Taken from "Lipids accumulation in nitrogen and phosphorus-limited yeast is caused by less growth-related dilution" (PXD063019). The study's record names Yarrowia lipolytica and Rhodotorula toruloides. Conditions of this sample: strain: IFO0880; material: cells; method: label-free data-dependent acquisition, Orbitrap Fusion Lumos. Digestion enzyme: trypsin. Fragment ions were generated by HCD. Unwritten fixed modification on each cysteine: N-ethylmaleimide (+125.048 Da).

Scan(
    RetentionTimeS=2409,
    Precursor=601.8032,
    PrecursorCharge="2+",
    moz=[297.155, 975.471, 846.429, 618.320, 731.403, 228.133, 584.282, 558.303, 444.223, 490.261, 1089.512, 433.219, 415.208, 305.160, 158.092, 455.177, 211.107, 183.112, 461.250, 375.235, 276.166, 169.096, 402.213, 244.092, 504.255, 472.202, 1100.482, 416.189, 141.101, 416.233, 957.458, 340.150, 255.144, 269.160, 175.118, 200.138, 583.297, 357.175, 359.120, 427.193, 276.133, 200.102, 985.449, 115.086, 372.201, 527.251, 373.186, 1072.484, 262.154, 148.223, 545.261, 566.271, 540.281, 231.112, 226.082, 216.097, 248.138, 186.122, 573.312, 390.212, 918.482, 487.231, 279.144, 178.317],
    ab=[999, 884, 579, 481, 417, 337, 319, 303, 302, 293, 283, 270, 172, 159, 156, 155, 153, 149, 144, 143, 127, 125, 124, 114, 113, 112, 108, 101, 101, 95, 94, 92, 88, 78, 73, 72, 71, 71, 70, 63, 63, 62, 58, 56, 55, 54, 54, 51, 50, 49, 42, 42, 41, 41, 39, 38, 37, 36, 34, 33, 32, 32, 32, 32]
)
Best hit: LNEDLQDVTR - very high, 99%
Molecular formula: C49H83N15O20
Calculated mass: 1201.5939 Da
Matched intensity: 52%
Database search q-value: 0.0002
Interpreted peaks: 158.09 y1-NH3, 175.12 y1, 200.14 a2, 211.11 b2-NH3, 216.10 internal-NE-CO, 226.08 internal-NE-H2O, 228.13 b2, 244.09 internal-NE, 276.17 y2, 340.15 b3-NH3, 357.18 b3, 359.12 internal-NED, 375.24 y3, 415.21 y7-NH3(2+), 455.18 b4-NH3, 472.20 b4, 490.26 y4, 545.26 y9(2+), 618.32 y5, 731.40 y6, 846.43 y7, 957.46 y8-H2O, 975.47 y8, 1072.48 y9-NH3, 1089.51 y9